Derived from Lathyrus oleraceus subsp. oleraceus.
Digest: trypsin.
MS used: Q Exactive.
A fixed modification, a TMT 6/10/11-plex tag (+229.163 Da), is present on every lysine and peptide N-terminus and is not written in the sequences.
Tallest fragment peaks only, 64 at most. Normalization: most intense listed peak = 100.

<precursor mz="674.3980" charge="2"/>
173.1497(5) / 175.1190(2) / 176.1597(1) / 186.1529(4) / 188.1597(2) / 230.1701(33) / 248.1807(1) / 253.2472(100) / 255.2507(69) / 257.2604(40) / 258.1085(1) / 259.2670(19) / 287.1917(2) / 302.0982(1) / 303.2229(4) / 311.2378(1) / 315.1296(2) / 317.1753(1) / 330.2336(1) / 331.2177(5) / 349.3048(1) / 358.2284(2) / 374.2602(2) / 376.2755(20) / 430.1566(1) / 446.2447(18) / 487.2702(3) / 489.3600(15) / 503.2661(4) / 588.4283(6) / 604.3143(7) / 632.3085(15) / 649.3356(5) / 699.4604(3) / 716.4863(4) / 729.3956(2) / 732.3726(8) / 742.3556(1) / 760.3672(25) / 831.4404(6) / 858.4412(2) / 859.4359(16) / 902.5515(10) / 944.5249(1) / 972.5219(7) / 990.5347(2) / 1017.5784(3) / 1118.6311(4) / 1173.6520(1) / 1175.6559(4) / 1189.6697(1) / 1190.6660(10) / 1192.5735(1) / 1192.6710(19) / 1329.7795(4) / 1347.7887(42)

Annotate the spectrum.
376.2755 [y1], 489.3600 [y2], 588.4283 [y3], 716.4863 [y4], 902.5515 [y6], 1017.5784 [y7], 331.2177 [b1], 446.2447 [b2], 503.2661 [b3], 632.3085 [b4], 760.3672 [b5], 859.4359 [b6], 972.5219 [b7], 699.4604 [y4-NH3], 742.3556 [b5-H2O], 303.2229 [a1], 604.3143 [a4], 732.3726 [a5], 831.4404 [a6], 944.5249 [a7], 1347.7887 [precursor], 302.0982 [int DGE], 315.1296 [int GEQ], 430.1566 [int DGEQ], 230.1701 [cleaved tag]

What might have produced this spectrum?
TDGEQVLK
ID confidence: very high
Next best: nothing close